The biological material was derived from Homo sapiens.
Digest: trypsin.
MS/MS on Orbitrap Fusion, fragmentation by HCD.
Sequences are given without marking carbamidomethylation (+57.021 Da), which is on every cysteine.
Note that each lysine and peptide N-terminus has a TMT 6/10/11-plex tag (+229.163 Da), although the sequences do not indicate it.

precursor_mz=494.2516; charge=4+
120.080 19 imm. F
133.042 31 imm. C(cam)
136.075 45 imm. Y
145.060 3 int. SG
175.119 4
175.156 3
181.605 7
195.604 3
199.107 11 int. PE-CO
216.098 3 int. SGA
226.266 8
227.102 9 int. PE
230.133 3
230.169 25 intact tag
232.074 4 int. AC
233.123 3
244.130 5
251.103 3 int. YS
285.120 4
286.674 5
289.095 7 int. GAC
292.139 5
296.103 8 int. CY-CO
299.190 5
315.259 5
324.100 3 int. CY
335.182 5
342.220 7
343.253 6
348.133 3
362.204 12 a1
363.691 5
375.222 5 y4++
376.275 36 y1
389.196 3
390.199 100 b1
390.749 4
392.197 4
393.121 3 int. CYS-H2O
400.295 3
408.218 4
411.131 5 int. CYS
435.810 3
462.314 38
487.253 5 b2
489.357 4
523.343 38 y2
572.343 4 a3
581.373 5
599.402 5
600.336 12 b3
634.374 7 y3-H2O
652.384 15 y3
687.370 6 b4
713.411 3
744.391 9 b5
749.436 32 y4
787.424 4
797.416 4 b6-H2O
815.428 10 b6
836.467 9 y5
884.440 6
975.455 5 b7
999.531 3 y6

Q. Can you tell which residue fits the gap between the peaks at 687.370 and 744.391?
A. The separation is 57.021, consistent with glycine (G) at residue mass 57.021.

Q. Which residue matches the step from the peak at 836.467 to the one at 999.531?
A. For a gap of 163.064, the match is tyrosine (Y), with residue mass 163.063.

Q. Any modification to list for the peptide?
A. Modifications to report: none.

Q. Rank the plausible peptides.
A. CPLSGACYSPEFK, 0.99

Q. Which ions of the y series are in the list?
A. y1, y2, y3, y4, y5 and y6.

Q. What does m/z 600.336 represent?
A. Identity of m/z 600.336: b3 - the first 3 residues (CPL), charge 1+.